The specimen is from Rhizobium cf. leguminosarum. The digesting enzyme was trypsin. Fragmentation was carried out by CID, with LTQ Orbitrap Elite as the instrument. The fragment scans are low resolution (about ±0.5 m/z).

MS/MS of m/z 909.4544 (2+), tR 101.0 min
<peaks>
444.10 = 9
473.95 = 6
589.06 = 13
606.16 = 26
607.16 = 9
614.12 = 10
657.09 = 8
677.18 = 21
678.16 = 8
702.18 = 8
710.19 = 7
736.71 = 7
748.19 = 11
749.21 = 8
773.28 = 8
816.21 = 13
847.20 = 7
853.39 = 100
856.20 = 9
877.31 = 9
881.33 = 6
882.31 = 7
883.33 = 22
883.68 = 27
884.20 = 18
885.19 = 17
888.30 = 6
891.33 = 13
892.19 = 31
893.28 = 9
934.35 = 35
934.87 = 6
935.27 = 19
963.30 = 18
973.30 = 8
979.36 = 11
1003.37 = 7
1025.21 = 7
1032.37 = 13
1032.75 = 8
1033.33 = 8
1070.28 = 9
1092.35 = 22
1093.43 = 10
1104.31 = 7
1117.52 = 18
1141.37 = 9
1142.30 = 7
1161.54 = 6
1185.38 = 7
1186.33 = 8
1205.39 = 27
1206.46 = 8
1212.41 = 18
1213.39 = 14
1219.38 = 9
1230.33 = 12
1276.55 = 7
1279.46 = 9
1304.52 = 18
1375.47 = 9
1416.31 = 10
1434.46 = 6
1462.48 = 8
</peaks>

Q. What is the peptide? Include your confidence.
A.
  DIADLEQVGEAAGFNLR (0.99)

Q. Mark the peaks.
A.
934.35 → y9
606.16 → y5
677.18 → y6
1212.41 → b12
1213.39 → b12 13C
748.19 → y7
1141.37 → b11
607.16 → y5 13C
1070.28 → b10
877.31 → y8
702.18 → y13^2+
657.09 → b6
1033.33 → y10
678.16 → y6 13C
1142.30 → b11 13C
1161.54 → y11